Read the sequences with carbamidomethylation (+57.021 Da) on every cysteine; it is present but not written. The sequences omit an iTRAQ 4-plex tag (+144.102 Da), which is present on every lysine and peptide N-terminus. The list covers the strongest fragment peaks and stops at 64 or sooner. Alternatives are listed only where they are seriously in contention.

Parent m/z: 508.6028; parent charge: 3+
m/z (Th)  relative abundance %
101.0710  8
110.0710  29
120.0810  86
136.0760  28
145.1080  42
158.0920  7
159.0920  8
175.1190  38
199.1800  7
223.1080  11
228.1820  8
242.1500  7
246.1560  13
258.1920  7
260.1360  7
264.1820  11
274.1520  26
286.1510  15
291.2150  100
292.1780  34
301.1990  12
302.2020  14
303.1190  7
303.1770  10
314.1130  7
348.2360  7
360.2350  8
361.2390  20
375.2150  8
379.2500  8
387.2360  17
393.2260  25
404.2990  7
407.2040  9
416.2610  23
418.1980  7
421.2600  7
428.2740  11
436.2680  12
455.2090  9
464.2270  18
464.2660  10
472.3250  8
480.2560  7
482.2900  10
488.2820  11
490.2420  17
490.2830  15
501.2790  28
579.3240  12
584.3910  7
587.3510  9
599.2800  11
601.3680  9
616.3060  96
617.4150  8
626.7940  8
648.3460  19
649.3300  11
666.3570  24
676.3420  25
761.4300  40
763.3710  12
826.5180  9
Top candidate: ELNDFIS(-18.01)YLQR
Reliability: 45%
Other candidates: none of these, 55%
Matched peaks:
imm Q	101.0710
imm F	120.0810
imm Y	136.0760
intact tag	145.1080
y1-NH3	158.0920
y1	175.1190
int(LQ)	242.1500
a1	246.1560
b1	274.1520
y2-NH3	286.1510
y2	303.1770
b2	387.2360
y3	416.2610
b3	501.2790
y4	579.3240
b4-NH3	599.2800
b4	616.3060
y5	648.3460
y6	761.4300
b5	763.3710

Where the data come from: Biological source: Mus musculus. Experimental condition: material: sperm; itraq mix: Cmtm4 knockout and wild type. The digest was prepared with trypsin. Mass spectrometer: Q Exactive.